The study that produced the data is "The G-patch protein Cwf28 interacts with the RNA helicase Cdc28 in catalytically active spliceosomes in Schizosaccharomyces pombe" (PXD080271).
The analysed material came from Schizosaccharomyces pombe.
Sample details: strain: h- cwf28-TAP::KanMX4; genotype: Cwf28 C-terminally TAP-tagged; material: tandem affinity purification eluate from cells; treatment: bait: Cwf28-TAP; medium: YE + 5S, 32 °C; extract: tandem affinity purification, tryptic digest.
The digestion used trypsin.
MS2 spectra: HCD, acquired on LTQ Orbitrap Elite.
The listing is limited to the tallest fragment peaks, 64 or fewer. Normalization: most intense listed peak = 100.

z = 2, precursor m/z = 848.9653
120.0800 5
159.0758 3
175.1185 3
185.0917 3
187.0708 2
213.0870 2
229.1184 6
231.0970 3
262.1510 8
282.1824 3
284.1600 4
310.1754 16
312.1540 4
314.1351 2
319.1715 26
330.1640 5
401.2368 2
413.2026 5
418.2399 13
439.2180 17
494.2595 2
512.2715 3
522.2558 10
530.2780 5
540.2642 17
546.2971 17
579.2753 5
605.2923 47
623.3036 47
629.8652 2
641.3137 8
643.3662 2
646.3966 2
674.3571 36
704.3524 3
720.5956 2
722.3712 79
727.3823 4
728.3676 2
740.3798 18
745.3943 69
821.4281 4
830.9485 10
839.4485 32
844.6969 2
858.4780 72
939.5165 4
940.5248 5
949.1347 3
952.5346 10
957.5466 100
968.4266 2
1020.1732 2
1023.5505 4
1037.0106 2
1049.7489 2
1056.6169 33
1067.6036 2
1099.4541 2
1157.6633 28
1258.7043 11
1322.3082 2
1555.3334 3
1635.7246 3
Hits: {"[-17.0265]-QVVETTVVLAQQVGSR": "almost certain"}
Monoisotopic mass: 1695.9155 Da; Bond coverage: 13 of 15; Organism: Schizosaccharomyces pombe; Residues whose order the peaks leave open: Q1-V3
Annotation:
175.1185 y1
213.0870 int(ET-H2O)
229.1184 int(VE)
231.0970 int(ET)
262.1510 y2
282.1824 a3
310.1754 b3
312.1540 int(VET-H2O)
319.1715 y3
330.1640 int(VET)
401.2368 int(TTVV)
418.2399 y4
439.2180 b4
512.2715 a5
522.2558 b5-H2O
540.2642 b5
546.2971 y5
623.3036 b6-H2O
641.3137 b6
674.3571 y6
722.3712 b7-H2O
727.3823 y7-H2O
728.3676 y7-NH3
740.3798 b7
745.3943 y7
839.4485 b8
858.4780 y8
940.5248 y9-NH3
952.5346 b9
957.5466 y9
1056.6169 y10
1157.6633 y11
1258.7043 y12